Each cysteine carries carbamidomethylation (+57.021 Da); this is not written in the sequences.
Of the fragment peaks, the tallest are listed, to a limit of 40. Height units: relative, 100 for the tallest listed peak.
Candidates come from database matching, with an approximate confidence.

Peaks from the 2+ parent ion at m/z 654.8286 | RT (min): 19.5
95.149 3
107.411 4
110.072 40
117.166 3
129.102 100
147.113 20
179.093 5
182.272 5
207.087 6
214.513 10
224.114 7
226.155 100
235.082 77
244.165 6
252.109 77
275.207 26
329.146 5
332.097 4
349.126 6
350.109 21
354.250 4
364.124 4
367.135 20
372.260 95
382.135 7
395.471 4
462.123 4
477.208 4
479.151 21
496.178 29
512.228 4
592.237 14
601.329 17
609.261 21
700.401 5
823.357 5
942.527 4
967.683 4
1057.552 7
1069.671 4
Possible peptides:
- NHDEIVNDPKK (0.99)
PTMs: none
Elemental formula: C55H89N17O20
Explained intensity: 91%
Bonds covered: 8 of 10
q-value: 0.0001
Source protein: Protein disulfide-isomerase (PDI1, P17967)
Location: 385-395
Taxon: Saccharomyces cerevisiae
Neutral mass: 1307.643 Da
Stretches of unproven order: N1-H2, N7-D8
Annotation: 110.072 (immonium H), 129.102 (y1-H2O), 147.113 (y1), 224.114 (a2), 226.155 (int. PK), 235.082 (b2-NH3), 252.109 (b2), 275.207 (y2), 329.146 (int. VND), 349.126 (b3-H2O), 350.109 (b3-NH3), 354.250 (y3-H2O), 364.124 (int. HDE-H2O), 367.135 (b3), 372.260 (y3), 382.135 (int. HDE), 479.151 (b4-NH3), 496.178 (b4), 592.237 (b5-NH3), 601.329 (y5), 609.261 (b5), 700.401 (y6), 942.527 (y8), 1057.552 (y9)

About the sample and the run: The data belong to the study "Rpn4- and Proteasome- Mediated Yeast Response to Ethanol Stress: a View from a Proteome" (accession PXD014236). Organism(s): Saccharomyces cerevisiae. The sample: medium: YPD. Cleaved with trypsin. Instrument for these spectra: Q Exactive HF.